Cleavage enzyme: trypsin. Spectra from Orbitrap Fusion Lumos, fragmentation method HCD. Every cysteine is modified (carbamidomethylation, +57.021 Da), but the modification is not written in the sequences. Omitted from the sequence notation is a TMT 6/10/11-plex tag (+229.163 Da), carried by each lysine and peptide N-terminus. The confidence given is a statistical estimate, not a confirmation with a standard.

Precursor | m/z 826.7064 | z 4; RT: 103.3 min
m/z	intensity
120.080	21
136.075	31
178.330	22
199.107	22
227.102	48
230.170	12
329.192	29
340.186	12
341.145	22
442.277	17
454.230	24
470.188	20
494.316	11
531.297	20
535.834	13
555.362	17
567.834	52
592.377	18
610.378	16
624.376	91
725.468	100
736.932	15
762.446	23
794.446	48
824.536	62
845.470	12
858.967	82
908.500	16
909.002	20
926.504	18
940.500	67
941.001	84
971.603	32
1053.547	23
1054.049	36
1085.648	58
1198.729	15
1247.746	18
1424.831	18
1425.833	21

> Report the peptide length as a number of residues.
A total of 25 residues.

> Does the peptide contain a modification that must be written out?
The answer is yes: oxidation on M6.

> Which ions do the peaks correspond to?
y7 (725.468), b7(2+) (624.376), b12(2+) M+1 (941.001), b11(2+) (858.967), b12(2+) (940.500), y8 (824.536), y10 (1085.648), b6(2+) (567.834), internal PE (227.102), b10(2+) (794.446), b14(2+) M+1 (1054.049), y9 (971.603), Y immonium (136.075), y3 (329.192), internal IPQD (454.230), b14(2+) (1053.547), internal PQD (341.145), internal PE-CO (199.107), F immonium (120.080), y13 M+1 (1425.833), b3 (531.297), internal PQDE (470.188), y13 (1424.831), b7 (1247.746), y4 (442.277), y5 (555.362), y11 (1198.729), b9(2+) (736.932), internal PEI (340.186), intact tag (230.170), b5(2+) (494.316)

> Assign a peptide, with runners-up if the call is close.
VSDKVM(ox)IPQDEYPEINFVGLLIGPR, 99%

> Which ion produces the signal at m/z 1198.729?
The peak at m/z 1198.729 is y11: the last 11 residues (INFVGLLIGPR), charge 1+.

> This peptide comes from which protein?
Splicing factor 1 (SF1, Q15637), residues 136 to 160.

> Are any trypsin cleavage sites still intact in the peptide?
The missed-cleavage count is 1, with no cut after K4.